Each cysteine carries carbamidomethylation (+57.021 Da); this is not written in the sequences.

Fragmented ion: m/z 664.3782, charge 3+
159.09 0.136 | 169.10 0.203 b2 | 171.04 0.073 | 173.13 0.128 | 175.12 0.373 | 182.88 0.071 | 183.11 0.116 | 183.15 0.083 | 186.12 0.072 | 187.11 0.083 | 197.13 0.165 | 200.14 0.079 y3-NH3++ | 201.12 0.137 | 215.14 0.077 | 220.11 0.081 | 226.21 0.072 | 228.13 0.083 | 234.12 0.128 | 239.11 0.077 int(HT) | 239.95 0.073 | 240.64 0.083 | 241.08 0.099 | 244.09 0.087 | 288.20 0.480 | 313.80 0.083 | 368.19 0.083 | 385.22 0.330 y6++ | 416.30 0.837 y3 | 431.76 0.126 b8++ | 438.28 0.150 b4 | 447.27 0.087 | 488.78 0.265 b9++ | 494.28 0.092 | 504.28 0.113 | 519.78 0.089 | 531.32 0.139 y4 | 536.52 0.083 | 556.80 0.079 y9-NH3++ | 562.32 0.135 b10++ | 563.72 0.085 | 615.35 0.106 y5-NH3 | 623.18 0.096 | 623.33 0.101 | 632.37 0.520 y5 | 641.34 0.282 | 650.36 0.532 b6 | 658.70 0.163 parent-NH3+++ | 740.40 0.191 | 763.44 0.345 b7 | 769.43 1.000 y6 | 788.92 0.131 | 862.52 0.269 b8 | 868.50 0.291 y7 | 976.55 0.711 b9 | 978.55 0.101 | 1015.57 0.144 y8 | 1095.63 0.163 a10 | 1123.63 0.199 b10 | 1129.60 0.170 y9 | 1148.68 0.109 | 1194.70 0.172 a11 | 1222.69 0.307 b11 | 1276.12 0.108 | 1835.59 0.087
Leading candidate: APIRPDIVNFVHTN(+0.98)LRK (confidence 98%)
Modifications: deamidation on N14; Calculated monoisotopic mass: 1990.1112 Da; Precursor mass error: +0.8 ppm; Intensity explained: 62%; Bonds covered: 11 of 16; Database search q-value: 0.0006; From protein: Large ribosomal subunit protein uL4 (RPL4, P36578); Location: 30-46

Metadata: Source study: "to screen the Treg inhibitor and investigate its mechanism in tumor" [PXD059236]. Species of origin: Homo sapiens. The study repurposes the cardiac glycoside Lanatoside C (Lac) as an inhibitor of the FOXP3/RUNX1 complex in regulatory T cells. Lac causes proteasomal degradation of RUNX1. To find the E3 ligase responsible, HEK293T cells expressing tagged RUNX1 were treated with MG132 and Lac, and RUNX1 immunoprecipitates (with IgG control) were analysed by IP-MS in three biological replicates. Sample conditions: strain: HEK293T expressing RUNX1-Clu-Myc; genotype: overexpression of RUNX1-Clu-Myc; treatment: MG132 then Lanatoside C; dose: MG132 5 µM; time: MG132 1 h, then Lanatoside C 6 h. Digestion of the proteins employed trypsin. How were the spectra acquired? On Orbitrap Fusion Lumos, using HCD.